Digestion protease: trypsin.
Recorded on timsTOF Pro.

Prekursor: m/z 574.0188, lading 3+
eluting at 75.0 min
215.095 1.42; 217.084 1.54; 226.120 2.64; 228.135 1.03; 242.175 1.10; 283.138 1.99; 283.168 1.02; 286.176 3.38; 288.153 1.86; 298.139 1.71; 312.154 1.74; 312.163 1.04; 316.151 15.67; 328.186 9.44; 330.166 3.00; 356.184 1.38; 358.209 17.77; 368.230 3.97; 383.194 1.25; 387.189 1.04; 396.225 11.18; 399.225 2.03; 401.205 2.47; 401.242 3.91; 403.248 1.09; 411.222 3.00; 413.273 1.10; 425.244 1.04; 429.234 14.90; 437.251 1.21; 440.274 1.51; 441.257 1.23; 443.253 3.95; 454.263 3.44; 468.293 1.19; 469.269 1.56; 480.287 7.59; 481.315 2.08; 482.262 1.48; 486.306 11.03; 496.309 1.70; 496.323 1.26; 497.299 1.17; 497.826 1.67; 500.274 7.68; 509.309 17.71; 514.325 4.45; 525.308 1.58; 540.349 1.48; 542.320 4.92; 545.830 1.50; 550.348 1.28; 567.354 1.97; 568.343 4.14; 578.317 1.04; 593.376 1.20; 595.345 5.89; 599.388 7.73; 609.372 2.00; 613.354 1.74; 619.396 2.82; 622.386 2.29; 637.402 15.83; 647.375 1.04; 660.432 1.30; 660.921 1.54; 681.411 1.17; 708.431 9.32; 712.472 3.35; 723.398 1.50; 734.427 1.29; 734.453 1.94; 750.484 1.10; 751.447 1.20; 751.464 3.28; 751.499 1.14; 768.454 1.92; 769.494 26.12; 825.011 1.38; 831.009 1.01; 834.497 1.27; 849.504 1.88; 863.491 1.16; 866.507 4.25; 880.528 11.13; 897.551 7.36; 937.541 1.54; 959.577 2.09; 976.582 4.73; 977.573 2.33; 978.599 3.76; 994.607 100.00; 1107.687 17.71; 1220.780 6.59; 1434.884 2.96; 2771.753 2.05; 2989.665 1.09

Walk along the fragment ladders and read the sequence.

Precursor m/z 574.0188, charge 3+, neutral mass 1719.035 Da.

y ladder, read from the C-terminal end, beginning with water plus a proton (19.018):
y? 358.209: +339.191 = a gap that this step does not resolve
y? 486.306: +128.097 = K
y? 599.388: +113.082 = L/I
y? 712.472: +113.084 = L/I
y? 769.494: +57.022 = G
y? 897.551: +128.057 = Q
y? 994.607: +97.056 = P
y? 1107.687: +113.080 = L/I
y? 1220.780: +113.093 = L/I
y? 1434.884: +214.104 = maybe D + V; order not shown
Remaining mass between the last y ion and MH+: 285.16 = maybe E + R, or V + W; order not shown

b-ion series, N-terminus onward, starting at 1.007 (a proton):
b? 286.176: +285.169 = a gap that this step does not resolve
b? 401.205: +115.029 = D
b? 500.274: +99.069 = V
b? 613.354: +113.080 = L/I

These singly charged ions give only part of the sequence: [gap 285.169]DVLLPQGLLK[gap 339.191]. Read L as L or I.

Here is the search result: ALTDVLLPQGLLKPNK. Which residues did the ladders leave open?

285.169 = ALT (calculated 285.169)
339.191 = PNK (calculated 339.191)
Total: 1719.029 Da calculated, 1719.035 Da from the precursor.

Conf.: secure, 99%
What each peak is: 217.084 [internal TD], 226.120 [internal PQ], 283.138 [internal PQG], 286.176 [b3], 298.139 [internal TDV-H2O], 312.154 [internal LTD-H2O], 316.151 [internal TDV], 328.186 [internal DVL], 330.166 [internal LTD], 358.209 [y3], 383.194 [b4-H2O], 396.225 [internal LPQG], 401.205 [b4], 429.234 [internal LTDV], 468.293 [y4-H2O], 469.269 [y4-NH3], 482.262 [b5-H2O], 486.306 [y4], 500.274 [b5], 509.309 [internal PQGLL], 545.830 [y10-NH3²⁺], 568.343 [precursor-NH3³⁺], 595.345 [b6-H2O], 599.388 [y5], 613.354 [b6], 637.402 [internal PQGLLK], 660.432 [y12²⁺], 708.431 [b7-H2O], 712.472 [y6], 768.454 [y14²⁺], 769.494 [y7], 825.011 [y15²⁺], 880.528 [y8-NH3], 897.551 [y8], 977.573 [y9-NH3], 994.607 [y9], 1107.687 [y10], 1220.780 [y11], 1434.884 [y13]